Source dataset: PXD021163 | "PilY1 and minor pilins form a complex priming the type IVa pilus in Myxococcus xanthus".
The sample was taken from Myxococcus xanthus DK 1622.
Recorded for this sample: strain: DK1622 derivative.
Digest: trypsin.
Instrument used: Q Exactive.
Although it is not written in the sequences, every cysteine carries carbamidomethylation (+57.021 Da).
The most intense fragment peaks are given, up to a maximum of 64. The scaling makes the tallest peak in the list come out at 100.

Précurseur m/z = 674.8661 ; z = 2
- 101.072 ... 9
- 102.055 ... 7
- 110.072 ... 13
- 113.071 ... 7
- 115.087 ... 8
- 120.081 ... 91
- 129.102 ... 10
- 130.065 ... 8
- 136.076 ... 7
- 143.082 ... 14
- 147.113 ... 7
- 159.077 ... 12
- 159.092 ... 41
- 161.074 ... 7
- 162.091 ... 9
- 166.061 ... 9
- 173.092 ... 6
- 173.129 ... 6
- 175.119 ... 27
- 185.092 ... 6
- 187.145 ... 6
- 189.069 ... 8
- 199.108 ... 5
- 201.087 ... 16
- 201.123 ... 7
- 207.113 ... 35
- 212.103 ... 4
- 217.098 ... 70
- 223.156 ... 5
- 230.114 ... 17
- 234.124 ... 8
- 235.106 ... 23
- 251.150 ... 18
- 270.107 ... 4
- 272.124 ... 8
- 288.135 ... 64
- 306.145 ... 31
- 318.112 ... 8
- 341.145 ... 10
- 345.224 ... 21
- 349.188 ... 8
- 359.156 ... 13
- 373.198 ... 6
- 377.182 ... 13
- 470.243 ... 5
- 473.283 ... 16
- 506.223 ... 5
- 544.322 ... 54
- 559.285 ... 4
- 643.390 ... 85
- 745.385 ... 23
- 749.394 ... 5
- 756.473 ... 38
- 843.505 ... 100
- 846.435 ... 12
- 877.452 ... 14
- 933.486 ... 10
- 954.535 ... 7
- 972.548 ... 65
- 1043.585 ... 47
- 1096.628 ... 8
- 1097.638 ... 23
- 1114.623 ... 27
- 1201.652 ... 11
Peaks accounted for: y(1) +R at 175.12, y(3) +GI at 345.22, y(4) +Q at 473.28, y(5) +A at 544.32, y(6) +V at 643.39, y(7) +I at 756.47, y(8) +S at 843.51, y(9) +E at 972.55, y(10) +A at 1043.59, y(11) +A at 1114.62, y(12) +S at 1201.65, b(2) +FS at 235.11, b(3) +A at 306.15, b(4) +A at 377.18, b(5) +E at 506.22, y(9)-H2O at 954.54, b(2)-H2O at 217.10, b(3)-H2O at 288.14, a(2) at 207.11, a(4) at 349.19, AA-CO internal at 115.09, AA internal at 143.08, SA internal at 159.08, SI-CO internal at 173.13, AE internal at 201.09, SI internal at 201.12, SAA-H2O internal at 212.10, SAA internal at 230.11, AAE internal at 272.12, SAAE internal at 359.16, imm(Q) at 101.07, imm(E) at 102.06, imm(F) at 120.08
ID: FSAAESIVAQGIR (firm, 99%)
PTMs: none
Molecular formula: C59H97N17O19
Monoisotopic mass: 1347.7147 Da
Mass error: +2.2 ppm
Explained intensity: 76%
Cleavages seen: 11 of 12
Organism: Myxococcus xanthus
Neutral mass: 1347.718 Da
Probably co-isolated: TAPHASALQWLTPSQTAGGK (3+, m/z 674.69): y(1) at 147.11, b(2) at 173.09, y(8) at 745.39, b(8) at 749.39, y(9) at 846.44, b(9) at 877.45